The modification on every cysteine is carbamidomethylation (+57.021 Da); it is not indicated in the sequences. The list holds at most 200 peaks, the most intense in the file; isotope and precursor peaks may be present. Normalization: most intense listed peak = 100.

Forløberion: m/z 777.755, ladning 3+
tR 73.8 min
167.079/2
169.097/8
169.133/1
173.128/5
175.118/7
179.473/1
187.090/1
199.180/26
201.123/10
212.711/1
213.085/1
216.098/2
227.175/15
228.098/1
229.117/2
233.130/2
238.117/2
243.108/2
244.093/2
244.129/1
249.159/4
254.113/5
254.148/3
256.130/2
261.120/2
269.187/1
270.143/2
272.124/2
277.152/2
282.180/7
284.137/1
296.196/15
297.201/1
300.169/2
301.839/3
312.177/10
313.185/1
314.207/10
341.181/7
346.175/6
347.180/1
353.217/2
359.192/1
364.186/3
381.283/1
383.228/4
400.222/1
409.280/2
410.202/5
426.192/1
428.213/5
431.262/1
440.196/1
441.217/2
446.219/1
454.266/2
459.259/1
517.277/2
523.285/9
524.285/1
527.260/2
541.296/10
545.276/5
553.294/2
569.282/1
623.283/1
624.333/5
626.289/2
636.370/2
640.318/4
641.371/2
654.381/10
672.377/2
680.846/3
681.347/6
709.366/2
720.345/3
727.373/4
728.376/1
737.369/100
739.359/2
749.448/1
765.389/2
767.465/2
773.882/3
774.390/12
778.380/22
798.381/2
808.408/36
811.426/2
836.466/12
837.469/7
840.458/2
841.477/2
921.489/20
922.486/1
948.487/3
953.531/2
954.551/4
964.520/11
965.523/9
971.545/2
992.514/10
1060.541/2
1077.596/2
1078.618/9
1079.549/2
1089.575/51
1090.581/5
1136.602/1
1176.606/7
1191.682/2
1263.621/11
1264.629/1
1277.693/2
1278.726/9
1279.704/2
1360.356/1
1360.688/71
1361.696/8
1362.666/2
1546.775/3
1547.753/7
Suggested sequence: LLSLSGTIWPSSPALAPAQEHR
Posterior probability: 0.99
Matched intensity: 66%; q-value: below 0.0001; Order not fixed by the main ion series: L4-I8
Assigned peaks: 175.118 -> y1, 312.177 -> y2, 441.217 -> y3, 569.282 -> y4, 640.318 -> y5, 737.369 -> y6, 808.408 -> y7, 921.489 -> y8, 992.514 -> y9, 1089.575 -> y10, 1176.606 -> y11, 1263.621 -> y12, 1360.688 -> y13, 680.846 -> y13^2, 1546.775 -> y14, 773.882 -> y14^2, 227.175 -> b2, 314.207 -> b3, 971.545 -> b9, 623.283 -> y5-NH3, 720.345 -> y6-NH3, 765.389 -> y14-NH3^2, 296.196 -> b3-H2O, 409.280 -> b4-H2O, 654.381 -> b7-H2O, 767.465 -> b8-H2O, 953.531 -> b9-H2O, 199.180 -> a2, 169.097 -> internal PA, 173.128 -> internal LS-CO, 201.123 -> internal LS, 238.117 -> internal SPA-H2O, 254.113 -> internal PSS-H2O, 256.130 -> internal SPA, 272.124 -> internal PSS, 282.180 -> internal PAL, 284.137 -> internal WP, 300.169 -> internal IW, 353.217 -> internal PALA, 359.192 -> internal LSGT, 553.294 -> internal PSSPAL, 297.201 -> b3-H2O+i, 922.486 -> y8+i, 1090.581 -> y10+i, 1264.629 -> y12+i, 1361.696 -> y13+i

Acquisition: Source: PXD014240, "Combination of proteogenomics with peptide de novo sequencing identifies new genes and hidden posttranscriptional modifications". This one is from Sordaria macrospora. Sample details: strain: R19027 (wild type); genotype: wild type; genome: PRJNA391581; material: mycelium; time: 7 days; medium: BMM liquid medium; method: trypsin digestion, pH 8. Digestion of the proteins employed trypsin.